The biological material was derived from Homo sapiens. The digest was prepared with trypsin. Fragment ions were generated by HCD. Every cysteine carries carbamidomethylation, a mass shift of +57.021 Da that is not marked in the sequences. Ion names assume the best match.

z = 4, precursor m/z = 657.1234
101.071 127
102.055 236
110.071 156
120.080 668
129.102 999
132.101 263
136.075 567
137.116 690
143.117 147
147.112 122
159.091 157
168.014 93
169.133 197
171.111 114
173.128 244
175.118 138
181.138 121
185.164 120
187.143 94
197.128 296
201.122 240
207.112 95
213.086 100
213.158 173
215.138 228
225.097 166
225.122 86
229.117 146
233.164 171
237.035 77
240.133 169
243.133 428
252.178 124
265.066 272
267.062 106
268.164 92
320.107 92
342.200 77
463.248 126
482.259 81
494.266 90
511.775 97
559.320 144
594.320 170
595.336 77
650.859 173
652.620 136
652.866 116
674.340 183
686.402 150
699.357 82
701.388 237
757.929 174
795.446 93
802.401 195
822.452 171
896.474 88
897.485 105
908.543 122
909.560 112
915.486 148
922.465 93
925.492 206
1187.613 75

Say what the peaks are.
* 175.118 = y(1) +R
* 559.320 = y(5)
* 674.340 = y(6) +D
* 802.401 = y(7) +Q
* 915.486 = y(8) +L
* 594.320 = y(11)++ +GSK
* 650.859 = y(12)++ +I
* 701.388 = y(13)++ +T
* 757.929 = y(14)++ +L
* 822.452 = y(15)++ +E
* 243.133 = b(2) +EL
* 897.485 = y(8)-H2O
* 225.122 = b(2)-H2O
* 482.259 = b(4)-H2O
* 595.336 = b(5)-H2O
* 102.055 = a(1)
* 215.138 = a(2)
* 652.620 = prec-H2O++++
* 652.866 = prec-NH3++++
* 101.071 = immonium Q

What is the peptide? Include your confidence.
ELKELIQKELTIGSKLQDAEIAR
ID confidence: 99%

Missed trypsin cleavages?
3, located after K3, K8 and K15.